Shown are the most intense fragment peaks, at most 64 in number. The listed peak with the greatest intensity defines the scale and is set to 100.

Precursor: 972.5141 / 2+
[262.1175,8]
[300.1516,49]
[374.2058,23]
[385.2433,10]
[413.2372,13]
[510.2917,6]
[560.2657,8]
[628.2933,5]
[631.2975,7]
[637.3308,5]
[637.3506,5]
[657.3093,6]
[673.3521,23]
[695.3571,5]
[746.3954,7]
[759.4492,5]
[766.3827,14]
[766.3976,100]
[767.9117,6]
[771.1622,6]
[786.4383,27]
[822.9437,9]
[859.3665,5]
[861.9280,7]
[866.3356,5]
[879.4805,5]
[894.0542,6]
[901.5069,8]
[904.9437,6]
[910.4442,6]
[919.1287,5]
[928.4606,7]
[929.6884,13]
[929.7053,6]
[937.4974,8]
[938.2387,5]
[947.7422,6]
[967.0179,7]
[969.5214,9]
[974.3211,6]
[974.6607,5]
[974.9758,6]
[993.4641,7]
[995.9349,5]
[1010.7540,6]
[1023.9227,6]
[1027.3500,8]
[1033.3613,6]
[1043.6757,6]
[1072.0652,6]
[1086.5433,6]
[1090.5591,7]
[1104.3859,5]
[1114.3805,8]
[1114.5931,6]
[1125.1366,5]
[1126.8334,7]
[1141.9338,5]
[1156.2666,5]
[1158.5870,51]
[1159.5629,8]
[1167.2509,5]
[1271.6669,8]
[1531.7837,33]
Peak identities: 766.3976 y(13)^2+, 1158.5870 y(10), 300.1516 b(3), 1531.7837 y(13), 786.4383 b(7), 374.2058 internal IPY, 673.3521 b(6), 413.2372 b(4), 385.2433 a(4), 822.9437 y(14)^2+, 901.5069 y(8), 1271.6669 y(11), 510.2917 b(5), 695.3571 internal PC[Carbamidomethyl]PQVI, 879.4805 y(15)^2+
Top candidate: ADLIPYLPC[Carbamidomethyl]PQVISTEK
Match confidence: high
Molecular formula: C88H142N20O27S
Monoisotopic mass: 1943.0074 Da
Mass error: +3.2 ppm
Explained intensity: 54%
Cleavages seen: 7 of 16
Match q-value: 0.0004
Protein: glycine dehydrogenase (aminomethyl-transferring) (NEF87_002433, A0ABY6HRK8)
Protein positions: 289-305
Observed mass: 1943.014 Da
Order taken from the database: A1-D2, P8-C9, P10-K17

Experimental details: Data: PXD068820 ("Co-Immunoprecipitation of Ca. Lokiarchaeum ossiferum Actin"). The sample comes from Candidatus Lokiarchaeum ossiferum. Recorded for this sample: material: formaldehyde-crosslinked cell lysate; treatment: anti-Lokiactin antibody pull-down; extract: immunoprecipitation, on-bead digest. Proteolysis was carried out with trypsin. MS instrument: timsTOF HT.